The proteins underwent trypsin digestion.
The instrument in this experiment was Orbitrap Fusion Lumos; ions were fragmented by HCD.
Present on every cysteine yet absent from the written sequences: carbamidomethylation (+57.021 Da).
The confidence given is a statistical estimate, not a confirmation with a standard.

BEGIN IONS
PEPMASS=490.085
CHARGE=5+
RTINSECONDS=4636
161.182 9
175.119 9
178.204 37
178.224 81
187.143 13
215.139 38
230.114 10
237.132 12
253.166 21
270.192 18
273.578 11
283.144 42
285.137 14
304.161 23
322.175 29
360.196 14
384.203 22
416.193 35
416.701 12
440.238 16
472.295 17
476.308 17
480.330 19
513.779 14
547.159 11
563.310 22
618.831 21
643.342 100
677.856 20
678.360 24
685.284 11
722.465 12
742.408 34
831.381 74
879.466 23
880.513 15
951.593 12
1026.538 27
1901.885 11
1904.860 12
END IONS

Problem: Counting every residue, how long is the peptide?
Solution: Peptide length = 20 residues.

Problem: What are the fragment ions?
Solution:
* 175.119 = y1 +R
* 304.161 = y2 +E
* 643.342 = y5 +PLE
* 322.175 = y5++
* 742.408 = y6 +V
* 879.466 = y7 +H
* 440.238 = y7++
* 1026.538 = y8 +F
* 513.779 = y8++
* 563.310 = y9++ +V
* 677.856 = y11++ +TQ
* 270.192 = b2 +IR
* 480.330 = b4 +PI
* 722.465 = b5 +K(gg)
* 618.831 = y10-NH3++
* 253.166 = b2-NH3
* 187.143 = internal IT-CO
* 215.139 = internal IT
* 230.114 = internal TQ
* 285.137 = internal FH
* 384.203 = internal VFH
* 678.360 = y11++ iso1

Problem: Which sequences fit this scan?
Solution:
1) IRPIK(gg)ASVITQVFHVPLEER | near certain, 99%

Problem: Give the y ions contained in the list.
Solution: y1, y2, y5, y6, y7, y8, y9 and y11.

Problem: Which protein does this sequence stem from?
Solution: Vigilin (HDLBP, Q00341), residues 68 to 87.

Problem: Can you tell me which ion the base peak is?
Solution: For m/z 643.342, the assignment is y5: the last 5 residues (PLEER), charge 1+.